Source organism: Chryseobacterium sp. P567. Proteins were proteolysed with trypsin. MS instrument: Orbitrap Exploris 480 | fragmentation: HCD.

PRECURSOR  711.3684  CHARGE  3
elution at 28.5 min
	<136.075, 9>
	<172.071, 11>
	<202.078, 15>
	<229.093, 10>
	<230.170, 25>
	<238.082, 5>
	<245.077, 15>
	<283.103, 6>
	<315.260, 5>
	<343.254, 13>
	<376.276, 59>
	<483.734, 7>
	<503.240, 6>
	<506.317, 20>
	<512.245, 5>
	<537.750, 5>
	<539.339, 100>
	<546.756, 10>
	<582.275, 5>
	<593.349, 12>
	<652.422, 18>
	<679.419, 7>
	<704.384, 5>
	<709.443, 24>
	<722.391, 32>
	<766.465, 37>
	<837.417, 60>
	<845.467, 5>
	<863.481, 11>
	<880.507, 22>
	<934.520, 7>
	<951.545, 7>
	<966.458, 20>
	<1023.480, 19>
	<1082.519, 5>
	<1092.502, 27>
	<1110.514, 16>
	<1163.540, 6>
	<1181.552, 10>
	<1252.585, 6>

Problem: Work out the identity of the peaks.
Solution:
immonium Y: 136.075
int. NG: 172.071
int. NGG: 229.093
cleaved tag: 230.170
int. ED: 245.077
a1: 315.260
b1: 343.254
y1: 376.276
b2: 506.317
y2: 539.339
b3: 593.349
y3: 652.422
b4-H2O: 704.384
y4: 709.443
b4: 722.391
y5: 766.465
b5: 837.417
y6-NH3: 863.481
y6: 880.507
y7-NH3: 934.520
y7: 951.545
b6: 966.458
b7: 1023.480
a8: 1082.519
b8-H2O: 1092.502
b8: 1110.514
b9-H2O: 1163.540
b9: 1181.552
b10: 1252.585

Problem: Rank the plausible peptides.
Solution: [+229.1629]-IYSEDEGSAANGGLYK[+229.1629]
ID confidence: 99%

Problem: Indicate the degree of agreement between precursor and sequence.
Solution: The m/z calculates to 711.3686, so the error is -0.3 ppm.

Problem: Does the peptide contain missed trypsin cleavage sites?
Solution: Zero missed sites.

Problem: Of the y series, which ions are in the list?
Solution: y1, y2, y3, y4, y5, y6 and y7.

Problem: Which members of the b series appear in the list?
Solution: b1, b2, b3, b4, b5, b6, b7, b8, b9 and b10.